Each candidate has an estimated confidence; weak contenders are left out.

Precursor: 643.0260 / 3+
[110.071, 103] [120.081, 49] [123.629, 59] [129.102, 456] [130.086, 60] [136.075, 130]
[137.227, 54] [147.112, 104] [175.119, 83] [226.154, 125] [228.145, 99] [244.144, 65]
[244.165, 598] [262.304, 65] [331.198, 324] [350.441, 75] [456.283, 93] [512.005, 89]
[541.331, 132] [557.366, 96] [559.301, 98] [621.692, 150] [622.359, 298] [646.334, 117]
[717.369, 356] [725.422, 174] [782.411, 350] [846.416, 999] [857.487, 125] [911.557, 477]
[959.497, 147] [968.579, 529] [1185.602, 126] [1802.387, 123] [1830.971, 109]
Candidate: ARAM[Oxidation]LSAELGPEKLLSPK
Certainty: almost certain, 99%
Elemental formula: C84H147N23O26S
Monoisotopic mass: 1926.0608 Da
Explained intensity: 75%
Cleavages seen: 11 of 17
Protein: Ras and Rab interactor 1 (RIN1, Q13671)
Location: 409-426
Fragment assignments: y1 (147.11), y2 (244.17), y3 (331.20), y5 (557.37), y8 (911.56), y8^2 (456.28), y9 (968.58), y10^2 (541.33), b2 (228.15), b5 (559.30), b6 (646.33), b7 (717.37), b8 (846.42), b9 (959.50), y1-H2O (129.10), y1-NH3 (130.09), y2-H2O (226.15), b8-CH4SO (782.41), p-CH4SO^3 (621.69)

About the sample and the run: The biological material was derived from Homo sapiens. For digestion, trypsin was used. Spectra were acquired by HCD fragmentation.